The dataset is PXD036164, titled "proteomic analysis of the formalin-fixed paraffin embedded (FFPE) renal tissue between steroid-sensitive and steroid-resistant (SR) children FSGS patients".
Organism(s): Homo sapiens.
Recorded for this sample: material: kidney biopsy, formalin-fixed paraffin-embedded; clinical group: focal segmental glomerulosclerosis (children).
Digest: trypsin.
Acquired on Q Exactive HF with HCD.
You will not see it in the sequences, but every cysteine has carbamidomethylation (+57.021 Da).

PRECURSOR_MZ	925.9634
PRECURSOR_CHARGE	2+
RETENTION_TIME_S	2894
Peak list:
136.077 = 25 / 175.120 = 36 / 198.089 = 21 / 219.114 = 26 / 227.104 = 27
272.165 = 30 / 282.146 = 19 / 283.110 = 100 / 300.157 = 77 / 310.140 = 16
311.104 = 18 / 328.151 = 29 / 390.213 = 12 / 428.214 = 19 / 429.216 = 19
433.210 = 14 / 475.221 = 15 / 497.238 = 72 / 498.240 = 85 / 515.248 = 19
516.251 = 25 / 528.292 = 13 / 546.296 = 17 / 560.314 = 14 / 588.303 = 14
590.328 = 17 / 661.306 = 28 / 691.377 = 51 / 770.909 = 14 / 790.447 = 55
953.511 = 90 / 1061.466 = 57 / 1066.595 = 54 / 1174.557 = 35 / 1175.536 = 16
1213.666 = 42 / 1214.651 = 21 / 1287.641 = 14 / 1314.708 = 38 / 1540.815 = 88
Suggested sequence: M[Oxidation]YPETFLYVTSSAGIR
Match confidence: almost certain, 99%
Elemental formula: C84H127N19O26S | Calculated mass: 1849.8920 Da | Error: +10.9 ppm | Explained intensity: 57% | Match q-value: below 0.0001 | Source protein: Dipeptidase 1 (DPEP1, P16444) | Position in protein: 111-126 | Organism: Homo sapiens | Residues the ladder does not order: M1-Y2, P3-E4, S11-I15
Peaks accounted for: 136.077 immonium Y | 175.120 y1 | 227.104 int PE | 283.110 a2 | 310.140 int PET-H2O | 311.104 b2 | 328.151 int PET | 475.221 int PETF | 588.303 int PETFL | 590.328 y6 | 691.377 y7 | 770.909 y14²⁺ | 790.447 y8 | 953.511 y9 | 1061.466 b8 | 1066.595 y10 | 1213.666 y11 | 1314.708 y12 | 1540.815 y14